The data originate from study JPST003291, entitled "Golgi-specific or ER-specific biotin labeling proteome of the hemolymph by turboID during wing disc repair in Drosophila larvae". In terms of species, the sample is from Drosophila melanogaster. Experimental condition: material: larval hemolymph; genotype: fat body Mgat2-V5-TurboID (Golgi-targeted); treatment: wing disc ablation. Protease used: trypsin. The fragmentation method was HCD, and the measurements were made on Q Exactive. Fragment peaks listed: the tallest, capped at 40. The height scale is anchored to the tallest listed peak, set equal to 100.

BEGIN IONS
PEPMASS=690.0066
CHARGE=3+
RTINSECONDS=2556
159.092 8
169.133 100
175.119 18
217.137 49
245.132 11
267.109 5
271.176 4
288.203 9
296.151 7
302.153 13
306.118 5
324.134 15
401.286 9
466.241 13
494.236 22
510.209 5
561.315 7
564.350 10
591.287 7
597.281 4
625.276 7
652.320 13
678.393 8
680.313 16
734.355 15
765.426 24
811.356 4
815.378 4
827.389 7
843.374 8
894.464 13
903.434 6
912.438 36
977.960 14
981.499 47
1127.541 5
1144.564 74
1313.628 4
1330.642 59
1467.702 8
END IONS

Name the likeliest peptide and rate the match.
LMGLGEHWYSESNYILR
Certainty: firm, 99%

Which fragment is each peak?
mz,ion
1144.564,y(9)
1330.642,y(10)
217.137,a(2)
981.499,y(8)
912.438,y(15)^2
765.426,y(6)
175.119,y(1)
734.355,y(11)^2
977.960,y(16)^2
302.153,b(3)
894.464,y(7)
245.132,b(2)
564.350,y(4)
288.203,y(2)
401.286,y(3)
159.092,imm. W
1467.702,y(11)
678.393,y(5)
827.389,y(13)^2
903.434,y(15)-H2O^2
510.209,GEHW internal
1127.541,y(9)-NH3
267.109,EH internal
271.176,y(2)-NH3

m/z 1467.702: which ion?
The annotation at m/z 1467.702 is y(11), which stands for the last 11 residues (HWYSESNYILR), charge 1+.